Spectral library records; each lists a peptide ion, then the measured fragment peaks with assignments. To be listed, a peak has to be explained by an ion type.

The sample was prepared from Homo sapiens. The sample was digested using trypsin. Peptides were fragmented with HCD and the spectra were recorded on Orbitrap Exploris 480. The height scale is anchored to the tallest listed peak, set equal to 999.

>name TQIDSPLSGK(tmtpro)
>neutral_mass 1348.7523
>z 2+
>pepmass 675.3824
(157.097 41) (int. SP-CO) | (167.081 28) (int. SP-H2O) | (183.149 144) (int. PL-CO) | (185.092 68) (int. SP) |
(202.119 60) (a2) | (203.066 60) (int. DS) | (211.144 68) (int. PL) | (212.103 86) (b2-H2O) |
(213.087 37) (b2-NH3) | (229.118 61) (int. ID) | (230.113 999) (b2) | (280.166 55) (int. SPL-H2O) |
(298.176 81) (int. SPL) | (305.214 125) (intact tag) | (316.150 57) (int. IDS) | (343.197 60) (b3) |
(385.208 25) (int. SPLS) | (403.259 40) (y5(2+)) | (451.320 142) (y1) | (458.225 30) (b4) |
(508.341 340) (y2) | (577.362 27) (y3-H2O) | (595.373 553) (y3) | (708.457 166) (y4) |
(805.510 468) (y5) | (892.542 109) (y6) | (1007.571 88) (y7) | (1120.655 46) (y8)
Probability correct: 99%